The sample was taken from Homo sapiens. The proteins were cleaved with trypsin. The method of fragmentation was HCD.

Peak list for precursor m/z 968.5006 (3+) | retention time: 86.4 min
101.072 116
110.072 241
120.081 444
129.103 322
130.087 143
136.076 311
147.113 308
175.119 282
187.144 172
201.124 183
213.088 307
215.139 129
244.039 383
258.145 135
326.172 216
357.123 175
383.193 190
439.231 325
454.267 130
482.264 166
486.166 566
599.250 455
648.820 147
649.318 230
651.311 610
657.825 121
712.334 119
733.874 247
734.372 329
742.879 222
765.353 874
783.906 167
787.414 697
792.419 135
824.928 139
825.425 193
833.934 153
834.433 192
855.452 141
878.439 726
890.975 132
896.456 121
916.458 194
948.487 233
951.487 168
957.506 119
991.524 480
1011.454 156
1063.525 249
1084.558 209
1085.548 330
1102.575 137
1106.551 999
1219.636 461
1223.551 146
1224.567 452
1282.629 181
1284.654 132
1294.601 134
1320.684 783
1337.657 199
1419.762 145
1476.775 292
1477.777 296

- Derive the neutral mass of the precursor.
  In daltons, 2902.480, from (m/z − 1.00728) × 3.

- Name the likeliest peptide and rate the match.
  QHKHDLLTEPDLGVTIDLINPDTYR, probability 99%

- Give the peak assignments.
  101.072 = a1+; 110.072 = immonium H; 136.076 = immonium Y; 175.119 = y1+; 187.144 = LT-CO internal; 201.124 = VT internal; 213.088 = PD internal; 215.139 = LT internal; 258.145 = GVT internal; 326.172 = PDL internal; 383.193 = PDLG internal; 439.231 = y3+; 482.264 = PDLGV internal; 648.820 = b11-H2O++; 649.318 = b11-NH3++; 651.311 = y5+; 657.825 = b11++; 733.874 = b13-H2O++; 734.372 = b13-NH3++; 742.879 = b13++; 765.353 = y6+; 783.906 = b14-NH3++; 792.419 = b14++; 833.934 = b15-H2O++; 834.433 = b15-NH3++; 855.452 = b7-NH3+; 878.439 = y7+; 890.975 = b16-NH3++; 948.487 = b17-NH3++; 991.524 = y8+; 1084.558 = b9-H2O+; 1085.548 = b9-NH3+; 1102.575 = b9+; 1106.551 = y9+; 1219.636 = y10+; 1320.684 = y11+; 1419.762 = y12+; 1476.775 = y13+; 1477.777 = y13+ iso1

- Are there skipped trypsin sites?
  1, namely after K3.

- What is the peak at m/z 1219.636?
  Peak m/z 1219.636 -> y10+: the last 10 residues (IDLINPDTYR), charge 1+.

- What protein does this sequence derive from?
  RNA polymerase II-associated factor 1 homolog (PAF1, Q8N7H5), residues 69 to 93.

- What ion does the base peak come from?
  The peak at m/z 1106.551 belongs to y9+, i.e. the last 9 residues (DLINPDTYR), charge 1+.